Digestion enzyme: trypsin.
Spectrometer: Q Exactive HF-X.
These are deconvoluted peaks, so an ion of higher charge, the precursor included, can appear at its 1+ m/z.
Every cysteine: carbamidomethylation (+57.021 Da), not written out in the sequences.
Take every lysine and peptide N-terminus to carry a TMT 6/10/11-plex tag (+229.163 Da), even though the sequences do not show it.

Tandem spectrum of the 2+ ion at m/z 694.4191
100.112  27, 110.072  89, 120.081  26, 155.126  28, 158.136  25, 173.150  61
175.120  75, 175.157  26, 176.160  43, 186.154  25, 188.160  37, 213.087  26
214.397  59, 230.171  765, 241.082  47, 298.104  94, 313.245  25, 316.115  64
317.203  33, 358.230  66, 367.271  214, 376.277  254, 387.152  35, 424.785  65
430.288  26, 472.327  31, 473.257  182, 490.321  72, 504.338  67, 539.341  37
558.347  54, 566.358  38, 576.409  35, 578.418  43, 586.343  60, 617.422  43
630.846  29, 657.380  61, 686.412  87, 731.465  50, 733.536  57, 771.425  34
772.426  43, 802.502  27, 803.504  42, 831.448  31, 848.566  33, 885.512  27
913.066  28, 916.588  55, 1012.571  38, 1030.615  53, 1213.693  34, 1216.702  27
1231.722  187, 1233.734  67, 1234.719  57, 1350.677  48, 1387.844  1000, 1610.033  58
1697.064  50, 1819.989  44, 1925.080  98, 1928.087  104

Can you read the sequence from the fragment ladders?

The neutral mass is 1386.824 Da for the 2+ precursor at m/z 694.4191.

y ions, from the C-terminus, starting at water plus a proton (19.018):
y1 376.277: +357.259 = K(+229.16)
y2 504.338: +128.061 = Q
y3 617.422: +113.084 = L/I
y4 731.465: +114.043 = N
y5 802.502: +71.037 = A
y7 1030.615: +228.113 = a gap that may be D + L/I, or E + V, or M + P (this step gives no order)
Subtracting the last y ion from MH+: 357.22 = Q with the terminal +229.16

b series, read from the N-terminus, beginning at a proton (1.007):
b1 358.230: +357.223 = Q with the terminal +229.16
b2 473.257: +115.027 = D
b3 586.343: +113.086 = L/I
b4 657.380: +71.037 = A
b5 771.425: +114.045 = N
b7 1012.571: +241.146 = a gap that may be L/I + Q (this step gives no order)
The last b ion falls 357.25 short of MH+ minus water, which corresponds to K(+229.16)

Spectrum assigned to QDLANLQK (calc. 1386.824 Da). Note that the steps do not separate L from I.

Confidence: near certain
Labelled peaks: 230.171 is whole tag; 358.230 is b1; 376.277 is y1; 473.257 is b2; 504.338 is y2; 558.347 is a3; 586.343 is b3; 617.422 is y3; 657.380 is b4; 731.465 is y4; 771.425 is b5; 802.502 is y5; 1012.571 is b7; 1030.615 is y7; 1387.844 is prec